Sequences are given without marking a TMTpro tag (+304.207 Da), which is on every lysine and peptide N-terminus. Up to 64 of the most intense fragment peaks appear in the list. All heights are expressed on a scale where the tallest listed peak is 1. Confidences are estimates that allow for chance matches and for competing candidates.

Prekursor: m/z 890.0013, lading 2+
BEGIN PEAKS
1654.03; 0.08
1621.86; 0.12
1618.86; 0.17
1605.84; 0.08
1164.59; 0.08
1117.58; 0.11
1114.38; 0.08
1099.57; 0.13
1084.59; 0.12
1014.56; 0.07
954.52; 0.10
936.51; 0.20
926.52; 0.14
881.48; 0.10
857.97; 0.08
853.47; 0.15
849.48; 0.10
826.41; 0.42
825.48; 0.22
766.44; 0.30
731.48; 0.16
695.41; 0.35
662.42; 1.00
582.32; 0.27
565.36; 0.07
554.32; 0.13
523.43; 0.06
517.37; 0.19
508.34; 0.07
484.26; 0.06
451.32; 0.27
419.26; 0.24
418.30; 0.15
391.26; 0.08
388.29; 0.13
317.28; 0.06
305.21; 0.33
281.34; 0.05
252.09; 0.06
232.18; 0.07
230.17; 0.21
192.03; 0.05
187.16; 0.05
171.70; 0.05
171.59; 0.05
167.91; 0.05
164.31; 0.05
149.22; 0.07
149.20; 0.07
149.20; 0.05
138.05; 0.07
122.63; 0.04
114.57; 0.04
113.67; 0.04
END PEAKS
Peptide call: NYLASTYPNK
Estimated confidence: 99%
Formula: C69[13C]14H129N15[15N]4O23; Mass error: +1.2 ppm; Backbone bonds with an ion: 9 of 9; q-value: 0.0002; Neutral mass: 1777.988 Da
Annotation:
662.42  y3
695.41  b3
305.21  whole tag
766.44  b4
451.32  y1
582.32  b2
419.26  b1
825.48  y4
936.51  b6-H2O
853.47  b5
926.52  y5
554.32  a2
1099.57  b7-H2O
1084.59  y7
1117.58  b7
954.52  b6
881.48  precursor-NH3++
391.26  a1
565.36  y2

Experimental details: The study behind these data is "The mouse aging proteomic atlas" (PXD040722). Derived from Mus musculus. The peptides result from digestion with trypsin. Instrument used: Orbitrap Fusion Lumos.